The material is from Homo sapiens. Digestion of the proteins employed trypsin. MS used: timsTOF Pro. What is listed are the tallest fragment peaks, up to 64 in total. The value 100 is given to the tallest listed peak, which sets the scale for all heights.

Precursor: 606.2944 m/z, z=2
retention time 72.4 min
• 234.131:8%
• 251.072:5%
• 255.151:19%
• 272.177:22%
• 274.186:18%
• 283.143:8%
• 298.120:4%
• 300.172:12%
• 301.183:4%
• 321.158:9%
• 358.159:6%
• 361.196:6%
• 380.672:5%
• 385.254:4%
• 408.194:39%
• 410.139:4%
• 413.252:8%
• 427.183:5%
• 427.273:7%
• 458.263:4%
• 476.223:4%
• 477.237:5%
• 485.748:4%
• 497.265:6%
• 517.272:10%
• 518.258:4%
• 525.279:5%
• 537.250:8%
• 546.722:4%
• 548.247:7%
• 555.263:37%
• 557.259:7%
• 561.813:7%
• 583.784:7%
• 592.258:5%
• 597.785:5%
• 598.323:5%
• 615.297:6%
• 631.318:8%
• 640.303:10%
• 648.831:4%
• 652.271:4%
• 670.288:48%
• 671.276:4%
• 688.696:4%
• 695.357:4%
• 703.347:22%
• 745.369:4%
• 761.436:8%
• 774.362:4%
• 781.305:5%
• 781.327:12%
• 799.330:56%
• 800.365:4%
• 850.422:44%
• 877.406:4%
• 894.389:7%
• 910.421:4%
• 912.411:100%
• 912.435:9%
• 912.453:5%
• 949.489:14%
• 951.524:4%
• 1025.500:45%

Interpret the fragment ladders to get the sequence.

Precursor (2+) at m/z 606.2944: neutral mass 1210.574 Da.

y fragments, read from the C-terminus, starting with one water and one proton (19.018):
y2 321.158: +302.140 = a gap that may be C(+71.04) + K (this step gives no order)
y3 408.194: +87.036 = S
y4 555.263: +147.069 = F
y5 670.288: +115.025 = D
y6 799.330: +129.042 = E
y7 912.411: +113.081 = L/I
y8 1025.500: +113.089 = L/I
Interval from the last y ion to the full peptide (MH+): 186.08 = W

b ions in order from the N-terminus, measured from a proton (1.007):
b2 300.172: +299.165 = a gap that may be L/I + W (this step gives no order)
b3 413.252: +113.080 = L/I

Sequence with mass gaps: WLLEDFS{302.140}. Leu and Ile weigh the same, so both are written L.

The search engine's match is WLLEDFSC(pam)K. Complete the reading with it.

302.140 = C(pam)K (calculated 302.141)
Its calculated mass is 1210.569 Da, and the precursor gives 1210.574.

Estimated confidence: 99%
Ions assigned: y_7 = 912.411, y_6 = 799.330, y_5 = 670.288, y_8 = 1025.500, y_3 = 408.194, y_4 = 555.263, a_2 = 272.177, y_6-H2O = 781.327, b_2 = 300.172, y_2 = 321.158, y_4-H2O = 537.250, b_3 = 413.252, y_7-H2O = 894.389, internal LED = 358.159, parent-NH3 2+ = 597.785, y_5-H2O = 652.271, a_3 = 385.254